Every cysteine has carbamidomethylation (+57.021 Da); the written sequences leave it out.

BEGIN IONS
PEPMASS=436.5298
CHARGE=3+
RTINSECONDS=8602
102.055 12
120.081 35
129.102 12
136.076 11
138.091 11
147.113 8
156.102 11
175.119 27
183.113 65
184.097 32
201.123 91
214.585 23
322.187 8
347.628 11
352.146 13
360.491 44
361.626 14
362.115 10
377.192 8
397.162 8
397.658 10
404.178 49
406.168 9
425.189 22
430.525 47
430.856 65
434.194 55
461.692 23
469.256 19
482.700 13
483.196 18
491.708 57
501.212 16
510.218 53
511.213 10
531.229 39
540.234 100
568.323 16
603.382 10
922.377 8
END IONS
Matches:
1) EVPDFNVFFR and a calcium ion in place of two protons (+37.947 Da), position not fixed by the fragments, 0.90
Annotation: a1 (102.055) | Imm-F (120.081) | y1 (175.119) | a2 (201.123) | y2 (322.187) | y8+++ (360.491) | prec-H2O+++ (430.525) | prec-NH3+++ (430.856) | y3 (469.256) | y7-H2O++ (482.700) | y7-NH3++ (483.196) | y7++ (491.708) | y8-H2O++ (531.229) | y8++ (540.234) | y4 (568.323)

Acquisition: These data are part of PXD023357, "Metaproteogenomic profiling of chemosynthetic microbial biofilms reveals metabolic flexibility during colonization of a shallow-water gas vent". The sample: organism: microbial mat metagenome (Epsilon- and Gammaproteobacteria); material: filamentous microbial biofilm; setting: shallow-water marine gas vent, about 3 m depth; extract: total protein, Laemmli buffer and urea, in-gel trypsin digest; method: label-free nanoLC-MS/MS, C18, Q Exactive HF, data-dependent acquisition. The peptides come from proteins digested with trypsin.